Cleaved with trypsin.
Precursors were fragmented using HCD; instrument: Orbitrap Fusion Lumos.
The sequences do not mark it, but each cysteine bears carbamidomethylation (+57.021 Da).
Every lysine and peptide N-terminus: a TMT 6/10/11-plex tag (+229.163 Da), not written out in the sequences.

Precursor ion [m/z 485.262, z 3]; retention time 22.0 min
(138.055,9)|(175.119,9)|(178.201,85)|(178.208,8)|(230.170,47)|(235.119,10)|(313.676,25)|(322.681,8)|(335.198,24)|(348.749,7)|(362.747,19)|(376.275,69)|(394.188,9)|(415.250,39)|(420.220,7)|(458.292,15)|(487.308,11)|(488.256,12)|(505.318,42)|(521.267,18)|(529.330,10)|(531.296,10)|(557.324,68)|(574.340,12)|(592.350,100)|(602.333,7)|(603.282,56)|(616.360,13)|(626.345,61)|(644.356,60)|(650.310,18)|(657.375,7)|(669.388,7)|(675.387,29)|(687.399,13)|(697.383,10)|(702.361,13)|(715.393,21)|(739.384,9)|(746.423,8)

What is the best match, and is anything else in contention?
GGAAASAM(+15.99)SEK
Confidence in the match: high

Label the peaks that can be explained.
230.170 (tag ion), 376.275 (y1), 415.250 (b3), 487.308 (y2-H2O), 505.318 (y2), 529.330 (a5), 557.324 (b5), 574.340 (y3-H2O), 592.350 (y3), 616.360 (a6), 626.345 (b6-H2O), 644.356 (b6), 675.387 (y4-CH4SO), 687.399 (a7), 697.383 (b7-H2O), 715.393 (b7), 739.384 (y4), 746.423 (y5-CH4SO)
Likely interfering peptide: EEDPHTTLHETASSR (4+), giving 175.119 (y1), 420.220 (y4), 488.256 (b2), 521.267 (y5), 603.282 (b3), 650.310 (y6)